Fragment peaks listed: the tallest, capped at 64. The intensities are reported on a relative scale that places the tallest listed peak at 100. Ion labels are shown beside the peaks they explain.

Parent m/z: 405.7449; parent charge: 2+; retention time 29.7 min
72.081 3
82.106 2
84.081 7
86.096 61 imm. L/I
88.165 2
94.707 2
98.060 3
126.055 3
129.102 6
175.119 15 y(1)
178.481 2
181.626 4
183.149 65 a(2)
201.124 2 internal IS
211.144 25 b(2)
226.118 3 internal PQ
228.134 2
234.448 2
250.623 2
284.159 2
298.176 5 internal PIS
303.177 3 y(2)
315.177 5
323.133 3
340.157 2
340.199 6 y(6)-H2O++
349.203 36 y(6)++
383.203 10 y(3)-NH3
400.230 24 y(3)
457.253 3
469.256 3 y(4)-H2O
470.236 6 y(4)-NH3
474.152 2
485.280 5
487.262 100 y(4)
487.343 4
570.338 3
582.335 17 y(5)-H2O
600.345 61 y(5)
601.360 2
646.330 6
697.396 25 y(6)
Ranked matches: {"LPISPQR": "firm"}
Modifications: none; Formula: C36H63N11O10; Theoretical neutral mass: 809.4759 Da; Backbone bonds with an ion: 6 of 6; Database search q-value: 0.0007; Residues the ladder does not order: none

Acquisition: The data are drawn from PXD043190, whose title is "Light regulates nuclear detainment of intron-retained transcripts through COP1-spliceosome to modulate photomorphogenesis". The analysed material came from Arabidopsis thaliana. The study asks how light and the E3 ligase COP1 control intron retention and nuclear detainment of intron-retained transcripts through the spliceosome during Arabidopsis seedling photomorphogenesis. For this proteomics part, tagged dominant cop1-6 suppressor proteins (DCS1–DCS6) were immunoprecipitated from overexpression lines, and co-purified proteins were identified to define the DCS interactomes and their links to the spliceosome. The protease here was trypsin. Fragment spectra were generated by HCD and measured on Orbitrap Fusion.